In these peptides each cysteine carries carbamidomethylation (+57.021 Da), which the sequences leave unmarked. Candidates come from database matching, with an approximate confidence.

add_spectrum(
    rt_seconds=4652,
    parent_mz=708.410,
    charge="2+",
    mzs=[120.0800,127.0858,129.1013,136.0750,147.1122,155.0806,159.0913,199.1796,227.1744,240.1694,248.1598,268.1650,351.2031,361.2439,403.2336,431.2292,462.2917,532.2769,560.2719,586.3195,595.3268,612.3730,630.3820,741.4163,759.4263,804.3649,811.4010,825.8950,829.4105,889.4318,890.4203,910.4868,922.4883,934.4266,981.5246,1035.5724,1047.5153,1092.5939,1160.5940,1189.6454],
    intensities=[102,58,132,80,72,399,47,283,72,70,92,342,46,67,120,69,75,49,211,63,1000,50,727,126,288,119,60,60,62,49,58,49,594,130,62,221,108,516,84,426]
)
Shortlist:
1) LIPGLYEPATLTK (0.99)
Modifications: none | Calculated monoisotopic mass: 1414.8072 Da | Explained intensity: 82% | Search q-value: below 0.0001
Peak identities:
- 147.1122: y1 +K
- 248.1598: y2 +T
- 361.2439: y3 +L
- 462.2917: y4 +T
- 630.3820: y6 +PA
- 759.4263: y7 +E
- 922.4883: y8 +Y
- 1035.5724: y9 +L
- 1092.5939: y10 +G
- 1189.6454: y11 +P
- 595.3268: y11++
- 227.1744: b2 +LI
- 129.1013: y1-H2O
- 612.3730: y6-H2O
- 741.4163: y7-H2O
- 586.3195: y11-H2O++
- 199.1796: a2
- 127.0858: int. PG-CO
- 155.0806: int. PG
- 268.1650: int. IPG
- 431.2292: int. PGLY
- 560.2719: int. PGLYE
- 136.0750: imm(Y)

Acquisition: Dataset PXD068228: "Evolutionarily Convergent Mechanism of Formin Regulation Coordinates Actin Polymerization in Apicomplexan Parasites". Sample from Toxoplasma gondii ME49. Conditions of this sample: strain: ME49; extract: in-gel tryptic digest. Digestion enzyme: trypsin. Data were collected on Orbitrap Eclipse.